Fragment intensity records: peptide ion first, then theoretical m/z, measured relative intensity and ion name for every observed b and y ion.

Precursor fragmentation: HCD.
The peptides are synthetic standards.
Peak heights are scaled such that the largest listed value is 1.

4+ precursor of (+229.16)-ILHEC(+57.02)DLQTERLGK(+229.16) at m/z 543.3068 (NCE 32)
297.202=0.35 [b3++] 343.254=0.12 [b1] 351.745=0.08 [y4++] 361.724=0.26 [b4++] 376.276=0.02 [y1] 416.266=0.03 [y5++]
433.297=0.13 [y2] 441.739=0.09 [b5++] 456.338=0.71 [b2] 466.790=0.21 [y6++] 483.596=0.01 [y10+++] 499.252=0.37 [b6++]
526.610=0.03 [y11+++] 530.819=0.42 [y7++] 546.381=0.11 [y3] 555.794=0.08 [b7++] 572.296=0.07 [y12+++] 587.361=0.46 [y8++]
593.397=0.35 [b3] 609.991=0.03 [y13+++] 619.824=0.08 [b8++] 644.875=0.55 [y9++] 670.348=0.02 [b9++] 722.440=0.06 [b4]
724.890=1.00 [y10++] 734.869=0.02 [b10++] 789.411=0.66 [y11++] 857.941=0.03 [y12++] 997.497=0.03 [b6] 1110.582=0.01 [b7]

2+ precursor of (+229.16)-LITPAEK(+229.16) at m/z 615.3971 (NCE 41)
343.254=1.00 [b1] 376.276=0.54 [y1] 456.338=0.56 [b2] 505.318=0.20 [y2] 557.386=0.42 [b3] 576.355=0.11 [y3]
673.408=1.00 [y4] 725.476=0.05 [b5] 774.456=0.34 [y5] 854.518=0.05 [b6] 887.540=0.20 [y6]

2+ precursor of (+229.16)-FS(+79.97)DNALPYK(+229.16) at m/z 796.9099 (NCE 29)
376.276=0.31 [y1] 377.239=0.15 [b1] 539.339=0.04 [y2] 544.237=0.05 [b2] 636.392=1.00 [y3] 659.264=0.14 [b3]
749.476=0.18 [y4] 773.307=0.07 [b4] 820.513=0.07 [y5] 844.344=0.12 [b5] 934.556=0.18 [y6] 957.428=0.18 [b6]
1049.583=0.08 [y7] 1217.544=0.02 [b8]

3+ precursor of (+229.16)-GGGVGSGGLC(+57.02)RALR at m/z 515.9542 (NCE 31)
175.119=1.00 [y1] 258.174=0.03 [y4++] 287.192=0.02 [b1] 288.203=0.07 [y2] 344.213=0.02 [b2] 359.240=0.10 [y3]
401.235=0.21 [b3] 423.242=0.03 [y7++] 451.753=0.05 [y8++] 495.269=0.64 [y9++] 500.303=0.49 [b4] 523.780=0.07 [y10++]
557.324=0.33 [b5] 573.314=0.04 [y11++] 594.311=0.17 [b11++] 601.825=0.05 [y12++] 629.830=0.25 [b12++] 630.336=0.27 [y13++]
644.357=0.17 [b6] 675.372=0.04 [y5] 686.372=0.88 [b13++] 701.378=0.08 [b7] 758.399=0.28 [b8] 871.484=0.09 [b9]

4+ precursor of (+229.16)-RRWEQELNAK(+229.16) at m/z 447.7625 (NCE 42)
224.160=0.01 [y2++] 271.690=0.06 [b2++] 286.503=0.29 [b4+++] 329.189=0.16 [b5+++] 364.730=0.05 [b3++] 372.203=0.31 [b6+++]
376.276=1.00 [y1] 386.271=0.04 [b1] 409.898=0.02 [b7+++] 429.251=0.41 [b4++] 447.313=0.79 [y2] 447.912=0.03 [b8+++]
493.280=0.29 [b5++] 557.801=0.39 [b6++] 561.356=0.21 [y3] 614.343=0.03 [b7++] 671.365=0.06 [b8++] 706.883=0.02 [b9++]

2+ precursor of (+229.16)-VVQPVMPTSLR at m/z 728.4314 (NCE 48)
175.119=0.63 [y1] 288.203=0.12 [y2] 329.239=1.00 [b1] 375.235=0.06 [y3] 428.307=0.49 [b2] 556.366=0.61 [b3]
573.336=0.16 [y5] 653.418=0.05 [b4] 704.376=0.05 [y6] 752.487=0.12 [b5] 803.444=0.04 [y7] 883.527=0.04 [b6]
900.497=0.15 [y8] 1028.556=0.03 [y9] 1127.624=0.05 [y10] 1281.744=0.02 [b10]

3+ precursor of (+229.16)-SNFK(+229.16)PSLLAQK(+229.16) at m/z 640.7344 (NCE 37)
317.202=0.18 [b1] 376.276=0.57 [y1] 431.245=0.21 [b2] 468.289=0.80 [b4++] 504.334=0.45 [y2] 516.816=0.03 [b5++]
560.332=0.54 [b6++] 575.371=0.71 [y3] 578.314=0.18 [b3] 616.874=0.72 [b7++] 671.945=0.14 [y8++] 673.416=0.47 [b8++]
688.456=0.52 [y4] 708.934=0.29 [b9++] 745.479=0.10 [y9++] 772.964=0.19 [b10++] 801.540=0.13 [y5] 802.500=0.19 [y10++]
888.572=0.13 [y6] 935.571=0.18 [b4] 985.624=1.00 [y7] 1119.656=0.04 [b6] 1232.740=0.05 [b7] 1345.824=0.09 [b8]
1416.861=0.07 [b9]

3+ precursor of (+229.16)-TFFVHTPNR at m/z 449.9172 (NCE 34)
175.119=0.29 [y1] 193.611=0.03 [y3++] 244.135=0.01 [y4++] 289.162=0.04 [y2] 312.664=0.21 [y5++] 331.218=0.21 [b1]
362.198=0.01 [y6++] 386.215=0.96 [y3] 431.245=0.13 [b5++] 478.286=0.86 [b2] 481.768=0.08 [b6++] 487.262=0.67 [y4]
587.316=0.03 [b8++] 624.321=0.35 [y5] 625.355=1.00 [b3] 723.390=0.05 [y6] 724.423=0.53 [b4]

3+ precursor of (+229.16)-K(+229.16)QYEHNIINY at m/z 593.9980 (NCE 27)
182.081=0.24 [y1] 296.124=0.76 [y2] 409.208=0.16 [y3] 504.300=0.12 [b4++] 572.829=0.44 [b5++] 629.851=1.00 [b6++]
686.393=1.00 [b7++] 742.935=0.56 [b8++] 799.956=0.12 [b9++]

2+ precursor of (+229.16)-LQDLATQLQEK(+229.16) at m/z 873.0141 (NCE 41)
343.254=0.41 [b1] 376.276=0.37 [y1] 471.313=0.22 [b2] 505.318=0.20 [y2] 586.340=1.00 [b3] 633.377=0.14 [y3]
699.424=0.25 [b4] 746.461=0.10 [y4] 770.461=0.20 [b5] 871.509=0.08 [b6] 874.520=0.04 [y5] 975.567=0.05 [y6]
999.567=0.08 [b7] 1046.604=0.03 [y7] 1112.651=0.03 [b8] 1159.688=0.02 [y8] 1240.710=0.02 [b9]

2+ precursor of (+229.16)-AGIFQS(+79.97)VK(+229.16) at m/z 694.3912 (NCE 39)
301.207=0.55 [b1] 358.229=0.97 [b2] 376.276=1.00 [y1] 471.313=0.96 [b3] 475.344=0.49 [y2] 618.381=0.49 [b4]
746.440=0.29 [b5]

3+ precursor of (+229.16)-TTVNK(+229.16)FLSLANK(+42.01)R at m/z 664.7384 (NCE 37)
175.119=0.82 [y1] 331.218=0.53 [b1] 345.224=0.20 [y2] 432.266=0.36 [b2] 459.267=0.12 [y3] 501.821=0.69 [b5++]
530.305=0.33 [y4] 531.334=0.18 [b3] 575.355=0.91 [b6++] 631.897=0.69 [b7++] 643.389=0.29 [y5] 645.377=0.34 [b4]
674.419=0.15 [y9++] 675.413=1.00 [b8++] 730.421=0.76 [y6] 731.441=0.64 [y10++] 731.955=0.80 [b9++] 767.474=0.44 [b10++]
780.975=0.14 [y11++] 824.495=0.45 [b11++] 831.499=0.50 [y12++] 843.505=0.48 [y7] 909.548=0.48 [b12++] 990.573=0.31 [y8]